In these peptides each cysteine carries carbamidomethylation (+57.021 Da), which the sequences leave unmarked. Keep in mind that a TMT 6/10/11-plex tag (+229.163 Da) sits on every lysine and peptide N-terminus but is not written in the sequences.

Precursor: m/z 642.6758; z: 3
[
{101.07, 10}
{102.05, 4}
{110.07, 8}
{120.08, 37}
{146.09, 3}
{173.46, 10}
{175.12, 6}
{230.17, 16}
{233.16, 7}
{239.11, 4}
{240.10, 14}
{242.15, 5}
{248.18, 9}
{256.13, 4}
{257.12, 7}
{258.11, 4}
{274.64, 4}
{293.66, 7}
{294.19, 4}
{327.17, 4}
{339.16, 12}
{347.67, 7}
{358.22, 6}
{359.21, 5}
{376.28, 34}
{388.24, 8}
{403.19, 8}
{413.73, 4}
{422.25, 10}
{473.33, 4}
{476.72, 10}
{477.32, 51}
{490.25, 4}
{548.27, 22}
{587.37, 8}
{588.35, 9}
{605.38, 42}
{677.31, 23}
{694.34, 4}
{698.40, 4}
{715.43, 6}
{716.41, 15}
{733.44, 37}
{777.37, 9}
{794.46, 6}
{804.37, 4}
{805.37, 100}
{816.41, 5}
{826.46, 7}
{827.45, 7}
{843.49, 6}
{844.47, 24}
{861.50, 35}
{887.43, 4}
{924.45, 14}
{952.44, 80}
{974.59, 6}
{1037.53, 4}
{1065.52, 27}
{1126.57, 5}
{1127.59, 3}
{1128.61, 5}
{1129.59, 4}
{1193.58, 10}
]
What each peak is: 376.28: y1, 477.32: y2, 605.38: y3, 733.44: y4, 861.50: y5, 974.59: y6, 388.24: b2, 548.27: b3, 677.31: b4, 805.37: b5, 952.44: b6, 1065.52: b7, 1193.58: b8, 587.37: y3-H2O, 588.35: y3-NH3, 294.19: y3-H2O^2, 715.43: y4-H2O, 716.41: y4-NH3, 358.22: y4-H2O^2, 843.49: y5-H2O, 844.47: y5-NH3, 422.25: y5-H2O^2, 777.37: a5, 924.45: a6, 1037.53: a7, 240.10: EQ-H2O internal, 242.15: IQ internal, 257.12: QQ internal, 258.11: EQ internal, 101.07: imm(Q), 102.05: imm(E), 120.08: imm(F), 230.17: cleaved tag
Sequences that fit:
1. SACEQFIQQQTK | 0.99
PTMs: only the fixed ones | Mass error: -1.4 ppm | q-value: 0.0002 | From protein: Conserved oligomeric Golgi complex subunit 3 (COG3, Q96JB2) | Residues: 695-706 | Taxon: Homo sapiens | Measured neutral mass: 1925.006 Da | Order not shown by the fragments: S1-A2

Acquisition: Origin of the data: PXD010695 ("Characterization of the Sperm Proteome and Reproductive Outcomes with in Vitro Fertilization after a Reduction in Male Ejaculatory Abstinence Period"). The sample under study is from Homo sapiens. Sample details: material: sperm from semen; clinical group: normal. Digestion was done with trypsin. The measurements used Orbitrap Fusion as the mass spectrometer and HCD for fragmentation.